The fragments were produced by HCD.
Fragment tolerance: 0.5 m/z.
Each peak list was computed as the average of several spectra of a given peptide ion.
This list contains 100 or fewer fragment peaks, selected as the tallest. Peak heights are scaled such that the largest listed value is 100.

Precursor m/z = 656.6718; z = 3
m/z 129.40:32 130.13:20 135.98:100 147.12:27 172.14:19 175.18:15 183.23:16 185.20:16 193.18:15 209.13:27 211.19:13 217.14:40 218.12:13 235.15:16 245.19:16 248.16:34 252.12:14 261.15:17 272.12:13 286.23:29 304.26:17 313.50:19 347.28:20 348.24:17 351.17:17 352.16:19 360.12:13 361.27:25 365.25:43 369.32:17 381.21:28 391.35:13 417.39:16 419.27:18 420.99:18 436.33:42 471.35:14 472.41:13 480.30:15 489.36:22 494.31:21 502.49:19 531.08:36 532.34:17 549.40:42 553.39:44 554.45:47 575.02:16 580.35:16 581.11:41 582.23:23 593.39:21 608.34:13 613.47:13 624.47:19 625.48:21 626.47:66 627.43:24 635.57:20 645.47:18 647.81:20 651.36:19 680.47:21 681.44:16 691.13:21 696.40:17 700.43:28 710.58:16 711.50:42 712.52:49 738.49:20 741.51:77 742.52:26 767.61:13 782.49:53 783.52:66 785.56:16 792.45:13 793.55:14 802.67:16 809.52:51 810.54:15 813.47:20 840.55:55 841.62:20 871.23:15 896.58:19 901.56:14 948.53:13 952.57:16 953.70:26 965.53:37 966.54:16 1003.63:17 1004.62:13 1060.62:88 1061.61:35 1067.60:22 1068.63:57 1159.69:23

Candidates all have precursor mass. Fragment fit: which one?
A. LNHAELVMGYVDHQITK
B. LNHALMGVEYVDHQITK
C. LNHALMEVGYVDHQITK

Answer: C
Number of matched b and y ions: 22 for A, 23 for B and 27 for C.

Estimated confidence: 99%
Explained peaks: 135.98 = imm(Y), 1060.62 = y9, 741.51 = y6, 626.47 = y5, 840.55 = y7, 809.52 = b7, 365.25 = b3, 436.33 = b4, 549.40 = b5, 965.53 = b9, 531.08 = y9++, 1061.61 = y9 isotope, 248.16 = y2, 147.12 = y1, 742.52 = y6 isotope, 361.27 = y3, 627.43 = y5 isotope, 1159.69 = y10, 489.36 = y4, 680.47 = b6, 347.28 = b3-H2O, 130.13 = y1-NH3, 841.62 = y7 isotope, 502.49 = y8++, 420.99 = y7++, 419.27 = b4-NH3, 532.34 = b5-NH3, 1003.63 = y8, 710.58 = y12++, 802.67 = y14++, 966.54 = b9 isotope, 580.35 = y10++, 183.23 = b3++, 810.54 = b7 isotope, 871.23 = y15++, 471.35 = y4-H2O, 1004.62 = y8 isotope, 792.45 = b7-NH3, 211.19 = b2-NH3